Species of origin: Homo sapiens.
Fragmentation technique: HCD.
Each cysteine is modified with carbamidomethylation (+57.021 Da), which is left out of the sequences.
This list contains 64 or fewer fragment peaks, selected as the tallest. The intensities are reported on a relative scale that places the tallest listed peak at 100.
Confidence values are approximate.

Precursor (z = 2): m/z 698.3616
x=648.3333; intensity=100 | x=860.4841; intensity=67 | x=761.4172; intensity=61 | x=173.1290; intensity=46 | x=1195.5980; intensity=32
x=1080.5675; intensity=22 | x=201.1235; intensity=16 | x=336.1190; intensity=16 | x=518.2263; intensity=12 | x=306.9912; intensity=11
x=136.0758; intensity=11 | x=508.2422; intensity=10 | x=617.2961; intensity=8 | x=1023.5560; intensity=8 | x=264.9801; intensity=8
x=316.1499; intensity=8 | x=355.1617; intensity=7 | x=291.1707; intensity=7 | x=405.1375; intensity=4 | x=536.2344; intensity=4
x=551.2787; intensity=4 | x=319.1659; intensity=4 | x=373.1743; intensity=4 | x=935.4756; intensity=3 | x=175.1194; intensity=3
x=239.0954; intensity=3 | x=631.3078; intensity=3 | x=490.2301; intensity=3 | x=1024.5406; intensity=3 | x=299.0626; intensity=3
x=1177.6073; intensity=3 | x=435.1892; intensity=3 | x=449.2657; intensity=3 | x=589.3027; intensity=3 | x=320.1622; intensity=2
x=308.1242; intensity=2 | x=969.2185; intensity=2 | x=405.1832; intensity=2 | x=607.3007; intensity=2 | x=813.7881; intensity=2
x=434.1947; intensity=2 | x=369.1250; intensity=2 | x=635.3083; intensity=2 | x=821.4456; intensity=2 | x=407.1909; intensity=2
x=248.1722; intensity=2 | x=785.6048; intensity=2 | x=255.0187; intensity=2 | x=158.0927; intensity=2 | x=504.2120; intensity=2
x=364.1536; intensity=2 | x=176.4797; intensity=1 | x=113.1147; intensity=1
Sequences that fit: {"SIDGYVLPSSTTR": "high, 99%"}
Modifications: none | Chemical formula: C60H98N16O22 | Monoisotopic mass: 1394.7042 Da | Precursor mass error: +3.2 ppm | Backbone bonds with an ion: 8 of 12 | Protein match: Phosphorylase b kinase regulatory subunit alpha, liver isoform (PHKA2, P46019) | Protein positions: 1099-1111
Fragment assignments: 648.33 [y6]; 860.48 [y8]; 761.42 [y7]; 173.13 [a2]; 1195.60 [y11]; 1080.57 [y10]; 201.12 [b2]; 336.12 [internal DGY]; 518.23 [b5-H2O]; 136.08 [immonium Y]; 508.24 [a5]; 617.30 [b6-H2O]; 1023.56 [y9]; 316.15 [b3]; 355.16 [b4-H2O]; 536.23 [b5]; 551.28 [y5]; 373.17 [b4]; 175.12 [y1]; 631.31 [y6-NH3]; 435.19 [internal DGYV]; 589.30 [y11-H2O++]; 320.16 [internal GYV]; 635.31 [b6]; 158.09 [y1-NH3]